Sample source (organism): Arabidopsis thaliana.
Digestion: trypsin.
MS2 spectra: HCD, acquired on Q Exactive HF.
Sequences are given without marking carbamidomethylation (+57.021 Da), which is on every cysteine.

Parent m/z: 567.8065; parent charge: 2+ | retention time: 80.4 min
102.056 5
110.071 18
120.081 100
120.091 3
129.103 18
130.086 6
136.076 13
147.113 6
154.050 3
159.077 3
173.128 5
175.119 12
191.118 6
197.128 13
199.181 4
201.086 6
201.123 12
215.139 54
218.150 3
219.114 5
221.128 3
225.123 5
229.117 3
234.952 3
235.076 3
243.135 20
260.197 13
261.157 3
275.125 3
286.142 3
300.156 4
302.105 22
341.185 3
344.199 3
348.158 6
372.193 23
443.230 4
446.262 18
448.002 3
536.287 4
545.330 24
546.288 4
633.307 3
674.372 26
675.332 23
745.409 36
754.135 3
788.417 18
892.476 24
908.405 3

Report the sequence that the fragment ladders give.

The precursor at m/z 567.8065 with charge 2+ has a neutral mass of 1133.598 Da.

y ladder, read from the C-terminal end, beginning with water plus a proton (19.018):
y1 147.113: +128.095 = K
y2 260.197: +113.084 = L/I
y ion 446.262: +186.065 = perhaps W, or A + D, or E + G (order unknown)
y ion 545.330: +99.068 = V
y ion 674.372: +129.042 = E
y ion 745.409: +71.037 = A
y ion 892.476: +147.067 = F
The last y ion falls 242.13 short of MH+, which corresponds to perhaps E + L/I, or K + N (order unknown)

Partial sequence: [242.13 Da]FAEV[186.065 Da]LK. L = Leu or Ile.

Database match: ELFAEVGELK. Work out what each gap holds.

242.13 Da is EL, whose residues add up to 242.127.
186.065 Da is GE, whose residues add up to 186.064.
Calculated mass 1133.597 Da; observed 1133.598 Da.

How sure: near certain
Peak labels: a1 102.06, Imm-F 120.08, y1-H2O 129.10, y1-NH3 130.09, y1 147.11, int. FA-CO 191.12, int. AE 201.09, a2 215.14, int. FA 219.11, b2-H2O 225.12, int. EV 229.12, b2 243.14, y2 260.20, int. EVG 286.14, int. AEV 300.16, b3-H2O 372.19, b4-H2O 443.23, y4 446.26, y5 545.33, y6 674.37, y7 745.41, y8 892.48
Probable co-eluting peptide: LSM(ox)LEEIER/2 at m/z 568.29, with y1 175.12, b2 201.12, b3 348.16, y4 546.29, y5 675.33, y6 788.42